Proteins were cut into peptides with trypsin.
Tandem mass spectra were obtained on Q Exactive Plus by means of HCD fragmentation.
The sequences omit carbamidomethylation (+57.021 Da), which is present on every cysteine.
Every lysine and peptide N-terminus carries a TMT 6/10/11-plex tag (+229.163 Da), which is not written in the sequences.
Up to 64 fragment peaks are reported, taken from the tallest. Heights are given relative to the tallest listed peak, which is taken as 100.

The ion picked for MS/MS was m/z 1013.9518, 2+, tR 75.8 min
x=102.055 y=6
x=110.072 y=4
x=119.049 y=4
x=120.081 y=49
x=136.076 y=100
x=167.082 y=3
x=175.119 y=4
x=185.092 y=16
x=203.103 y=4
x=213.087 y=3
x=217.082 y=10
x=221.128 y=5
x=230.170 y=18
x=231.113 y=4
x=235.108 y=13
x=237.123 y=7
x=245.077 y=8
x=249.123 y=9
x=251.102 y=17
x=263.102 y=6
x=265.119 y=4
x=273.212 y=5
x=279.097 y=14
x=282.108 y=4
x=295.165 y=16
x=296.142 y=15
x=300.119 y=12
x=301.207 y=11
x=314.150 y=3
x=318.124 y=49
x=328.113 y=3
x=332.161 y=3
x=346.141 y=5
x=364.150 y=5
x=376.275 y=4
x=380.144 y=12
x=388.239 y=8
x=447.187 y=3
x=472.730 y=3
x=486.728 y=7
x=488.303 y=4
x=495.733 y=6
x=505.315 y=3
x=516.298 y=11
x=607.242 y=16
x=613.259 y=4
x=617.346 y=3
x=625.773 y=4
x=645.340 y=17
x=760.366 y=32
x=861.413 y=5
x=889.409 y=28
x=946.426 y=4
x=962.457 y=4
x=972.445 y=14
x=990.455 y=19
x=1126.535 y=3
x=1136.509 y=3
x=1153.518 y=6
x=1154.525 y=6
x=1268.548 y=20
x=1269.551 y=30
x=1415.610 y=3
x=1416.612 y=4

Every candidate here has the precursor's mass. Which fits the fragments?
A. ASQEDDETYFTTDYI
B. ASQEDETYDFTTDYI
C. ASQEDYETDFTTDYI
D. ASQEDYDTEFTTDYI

Answer B: ASQEDETYDFTTDYI. Matched fragment ions of the b and y series: 8 for A, 11 for B, 9 for C and 8 for D.

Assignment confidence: 0.99
Fragment assignments: 102.055 [imm. E] | 120.081 [imm. F] | 136.076 [imm. Y] | 185.092 [TT-H2O internal] | 203.103 [TT internal] | 217.082 [TD internal] | 221.128 [FT-CO internal] | 230.170 [cleaved tag] | 231.113 [FT-H2O internal] | 235.108 [DF-CO internal] | 237.123 [TY-CO internal] | 245.077 [ED internal] | 249.123 [FT internal] | 251.102 [YD-CO internal] | 263.102 [DF internal] | 265.119 [TY internal] | 273.212 [a1] | 279.097 [YD internal] | 295.165 [y2] | 301.207 [b1] | 346.141 [DFT-H2O internal] | 364.150 [DFT internal] | 380.144 [TYD internal] | 388.239 [b2] | 488.303 [a3] | 516.298 [b3] | 617.346 [a4] | 645.340 [b4] | 760.366 [b5] | 861.413 [a6] | 889.409 [b6] | 962.457 [a7] | 972.445 [b7-H2O] | 990.455 [b7] | 1153.518 [b8] | 1154.525 [b8 isotope] | 1268.548 [b9] | 1269.551 [b9 isotope] | 1415.610 [b10] | 1416.612 [b10 isotope]